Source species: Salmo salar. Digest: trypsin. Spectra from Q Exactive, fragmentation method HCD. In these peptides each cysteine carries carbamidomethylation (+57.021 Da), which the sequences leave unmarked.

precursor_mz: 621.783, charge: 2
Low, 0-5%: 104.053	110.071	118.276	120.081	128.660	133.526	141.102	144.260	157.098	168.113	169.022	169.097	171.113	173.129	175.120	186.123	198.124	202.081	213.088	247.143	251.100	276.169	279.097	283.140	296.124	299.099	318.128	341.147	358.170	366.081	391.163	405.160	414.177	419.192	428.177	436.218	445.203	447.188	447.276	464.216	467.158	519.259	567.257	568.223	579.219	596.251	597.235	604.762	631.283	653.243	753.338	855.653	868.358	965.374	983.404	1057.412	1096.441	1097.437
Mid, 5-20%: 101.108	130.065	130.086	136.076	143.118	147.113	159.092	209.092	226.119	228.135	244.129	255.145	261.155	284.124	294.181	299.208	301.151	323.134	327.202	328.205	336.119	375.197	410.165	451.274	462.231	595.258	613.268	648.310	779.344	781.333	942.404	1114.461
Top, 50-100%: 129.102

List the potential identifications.
KGDYMWSNNK
Chance of being right: 0.99

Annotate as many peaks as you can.
101.11 -> a1+, 104.05 -> imm. M, 129.10 -> y1-H2O+, 130.09 -> y1-NH3+, 136.08 -> imm. Y, 147.11 -> y1+, 159.09 -> imm. W, 168.11 -> b2-H2O+, 169.10 -> b2-NH3+, 186.12 -> b2+, 202.08 -> internal SN, 244.13 -> y2-NH3+, 251.10 -> internal DY-CO, 261.16 -> y2+, 279.10 -> internal DY, 283.14 -> b3-H2O+, 284.12 -> b3-NH3+, 301.15 -> b3+, 318.13 -> internal MW, 336.12 -> internal GDY, 358.17 -> y3-NH3+, 375.20 -> y3+, 391.16 -> b6++, 405.16 -> internal MWS, 436.22 -> a4+, 445.20 -> y4-NH3+, 447.19 -> b4-NH3+, 462.23 -> y4+, 464.22 -> b4+, 467.16 -> internal GDYM, 567.26 -> a5+, 568.22 -> internal YMWS, 595.26 -> b5+, 613.27 -> p-NH3++, 631.28 -> y5-NH3+, 648.31 -> y5+, 753.34 -> a6+, 779.34 -> y6+, 781.33 -> b6+, 868.36 -> b7+, 942.40 -> y7+, 965.37 -> b8-NH3+, 1096.44 -> b9+, 1097.44 -> y9-NH3+, 1114.46 -> y9+

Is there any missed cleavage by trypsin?
The sequence shows 1: after K1.

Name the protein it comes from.
Mannose-specific lectin (LOC106597230, A0A1S3QW80), residues 14 to 23.